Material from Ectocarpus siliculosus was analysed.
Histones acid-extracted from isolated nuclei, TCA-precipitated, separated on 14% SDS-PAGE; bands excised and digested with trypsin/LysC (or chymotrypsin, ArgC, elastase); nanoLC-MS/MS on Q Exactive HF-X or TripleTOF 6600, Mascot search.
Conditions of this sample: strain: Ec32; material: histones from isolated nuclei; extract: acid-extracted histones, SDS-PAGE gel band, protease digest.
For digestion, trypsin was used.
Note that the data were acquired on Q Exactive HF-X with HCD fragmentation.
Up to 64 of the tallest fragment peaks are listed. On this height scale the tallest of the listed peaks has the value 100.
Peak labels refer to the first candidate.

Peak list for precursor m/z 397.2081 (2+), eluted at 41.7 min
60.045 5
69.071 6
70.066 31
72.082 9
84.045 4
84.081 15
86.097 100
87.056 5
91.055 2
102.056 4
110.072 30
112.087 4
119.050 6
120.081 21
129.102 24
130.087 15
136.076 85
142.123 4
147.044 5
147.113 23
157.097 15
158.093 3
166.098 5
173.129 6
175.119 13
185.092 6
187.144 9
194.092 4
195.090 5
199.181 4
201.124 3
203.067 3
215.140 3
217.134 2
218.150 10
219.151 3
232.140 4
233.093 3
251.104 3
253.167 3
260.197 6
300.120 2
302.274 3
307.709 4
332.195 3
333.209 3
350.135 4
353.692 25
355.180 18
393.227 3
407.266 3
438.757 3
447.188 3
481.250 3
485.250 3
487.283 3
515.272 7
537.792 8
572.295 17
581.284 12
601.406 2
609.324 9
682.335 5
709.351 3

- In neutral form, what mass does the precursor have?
  792.402 Da, calculated as (m/z − 1.00728) × 2.

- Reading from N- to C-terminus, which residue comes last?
  Residue: lysine (K).

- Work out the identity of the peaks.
  y1 +K 147.113
y2 +L 260.197
y3 +F 407.266
y5 +SD 609.324
y6++ +P 353.692
b2 +SP 185.092
y1-H2O 129.102
y1-NH3 130.087
a1 60.045
a2 157.097
int PSD 300.120
int SDF 350.135
int PSDF 447.188
immonium P 70.066
immonium K-NH3 84.081
immonium L/I 86.097
immonium F 120.081

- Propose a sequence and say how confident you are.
    SPSDFLK 98%

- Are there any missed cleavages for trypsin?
  No missed cleavages.

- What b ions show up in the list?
  b2.